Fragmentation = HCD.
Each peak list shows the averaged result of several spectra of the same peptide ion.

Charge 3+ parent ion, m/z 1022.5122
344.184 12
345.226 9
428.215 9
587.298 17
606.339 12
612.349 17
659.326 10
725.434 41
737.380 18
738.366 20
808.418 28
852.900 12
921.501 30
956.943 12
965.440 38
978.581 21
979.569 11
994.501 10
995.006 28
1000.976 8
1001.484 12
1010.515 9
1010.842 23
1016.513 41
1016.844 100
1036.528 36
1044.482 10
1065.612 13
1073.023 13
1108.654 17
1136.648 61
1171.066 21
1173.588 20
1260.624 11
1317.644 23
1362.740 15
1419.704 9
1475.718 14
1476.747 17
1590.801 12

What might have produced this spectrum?
EVLNRIPGVSAPENNGTGSHDLAMNFGIR (99%)

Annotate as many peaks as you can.
y3: 345.226
y10 2+: 587.298
y5: 606.339
b5: 612.349
y12 2+: 659.326
b6: 725.434
y6: 737.380
y14 2+: 738.366
y7: 808.418
y8: 921.501
y18-NH3 2+: 956.943
b9: 978.581
b9 isotope: 979.569
y19 2+: 1000.976
y19 2+ isotope: 1001.484
p-H2O 3+: 1016.513
p-NH3 3+: 1016.844
y9: 1036.528
y20 2+: 1044.482
b10: 1065.612
b21 2+: 1073.023
a11: 1108.654
b11: 1136.648
y23 2+: 1171.066
y10: 1173.588
y11: 1260.624
y12: 1317.644
b13: 1362.740
y14: 1475.718